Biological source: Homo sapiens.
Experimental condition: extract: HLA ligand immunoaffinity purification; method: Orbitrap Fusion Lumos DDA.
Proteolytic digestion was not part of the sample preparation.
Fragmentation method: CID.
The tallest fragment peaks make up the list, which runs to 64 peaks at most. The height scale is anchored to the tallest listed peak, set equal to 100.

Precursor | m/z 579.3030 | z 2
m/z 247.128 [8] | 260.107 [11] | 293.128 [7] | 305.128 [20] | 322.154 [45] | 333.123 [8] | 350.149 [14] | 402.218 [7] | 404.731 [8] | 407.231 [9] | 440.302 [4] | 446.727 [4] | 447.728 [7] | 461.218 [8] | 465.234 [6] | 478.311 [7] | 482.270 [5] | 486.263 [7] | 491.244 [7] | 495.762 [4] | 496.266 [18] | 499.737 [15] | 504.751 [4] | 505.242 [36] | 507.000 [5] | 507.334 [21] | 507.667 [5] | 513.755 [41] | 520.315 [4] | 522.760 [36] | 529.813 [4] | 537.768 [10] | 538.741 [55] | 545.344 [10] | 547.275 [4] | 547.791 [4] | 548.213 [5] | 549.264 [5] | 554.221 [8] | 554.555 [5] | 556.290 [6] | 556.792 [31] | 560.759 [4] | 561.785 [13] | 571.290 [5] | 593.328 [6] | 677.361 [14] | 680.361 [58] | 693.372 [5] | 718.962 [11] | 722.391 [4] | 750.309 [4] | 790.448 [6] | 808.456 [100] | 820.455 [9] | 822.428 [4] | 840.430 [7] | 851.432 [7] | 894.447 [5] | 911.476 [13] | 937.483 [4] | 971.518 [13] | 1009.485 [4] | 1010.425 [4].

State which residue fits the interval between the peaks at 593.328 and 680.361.
For a gap of 87.033, the match is serine (S), with residue mass 87.032.

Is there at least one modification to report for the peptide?
No, none to report.

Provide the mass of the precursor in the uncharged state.
M = (m/z − 1.00728) × 2 = 1156.591 Da.

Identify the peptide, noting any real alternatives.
{"WYKSKFADL": "very strong, 99%"}

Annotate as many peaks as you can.
247.128: y2
322.154: a2
350.149: b2
404.731: y7(2+)
447.728: b7-NH3(2+)
461.218: b3-NH3
465.234: y4
486.263: y8(2+)
504.751: b8-H2O(2+)
505.242: b8-NH3(2+)
513.755: b8(2+)
593.328: y5
680.361: y6
693.372: b5
790.448: y7-H2O
808.456: y7
822.428: b6-H2O
894.447: b7-NH3
911.476: b7
971.518: y8
1009.485: b8-NH3

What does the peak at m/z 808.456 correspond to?
The m/z 808.456 peak is y7, meaning the last 7 residues (KSKFADL), charge 1+.

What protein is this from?
Vimentin (VIM, P08670), residues 290 to 298.

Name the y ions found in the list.
y2, y4, y5, y6, y7 and y8.